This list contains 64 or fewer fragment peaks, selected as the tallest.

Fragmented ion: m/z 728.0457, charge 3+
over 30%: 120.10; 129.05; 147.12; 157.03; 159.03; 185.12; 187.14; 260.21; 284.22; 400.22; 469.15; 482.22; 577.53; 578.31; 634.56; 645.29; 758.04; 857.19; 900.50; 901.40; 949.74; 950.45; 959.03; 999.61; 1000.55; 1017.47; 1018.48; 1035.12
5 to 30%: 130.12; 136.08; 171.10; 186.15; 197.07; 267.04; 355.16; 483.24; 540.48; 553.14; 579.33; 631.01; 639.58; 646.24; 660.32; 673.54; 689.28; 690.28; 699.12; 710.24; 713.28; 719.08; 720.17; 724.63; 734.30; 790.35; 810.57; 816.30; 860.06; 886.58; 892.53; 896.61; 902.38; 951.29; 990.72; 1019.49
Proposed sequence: LAVVSC[Carbamidomethyl]SHHATNFLYPLPR (almost certain, 99%)
Mods: carbamidomethylation on C6; Bonds covered: 9 of 18; Protein match: General transcription factor IIH subunit 3 (Tfb4, Q8SZ89); Species: Drosophila melanogaster; Observed mass: 2181.115 Da
Assignments: 120.10 [immonium F], 136.08 [immonium Y], 157.03 [a2+ or y1-H2O+], 185.12 [b2+], 284.22 [b3+], 355.16 [a4+ or b10+++], 482.22 [y4+], 483.24 [y4+ isotope], 639.58 [b12++], 645.29 [y5+], 646.24 [y5+ isotope], 689.28 [a7+], 713.28 [b13++], 857.19 [y14++], 900.50 [y15++], 950.45 [y16++], 999.61 [y17++], 1035.12 [y18++]

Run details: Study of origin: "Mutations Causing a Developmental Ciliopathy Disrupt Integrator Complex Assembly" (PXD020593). Species listed for the study: Drosophila melanogaster and Homo sapiens. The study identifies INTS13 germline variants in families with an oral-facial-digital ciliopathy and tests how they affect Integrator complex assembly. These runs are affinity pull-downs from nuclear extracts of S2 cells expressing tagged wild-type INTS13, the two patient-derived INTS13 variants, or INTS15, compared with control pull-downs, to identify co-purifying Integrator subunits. Sample details: strain: S2. Enzyme: trypsin. The spectra were recorded on Orbitrap Fusion. The fragment scans are low resolution (about ±0.5 m/z).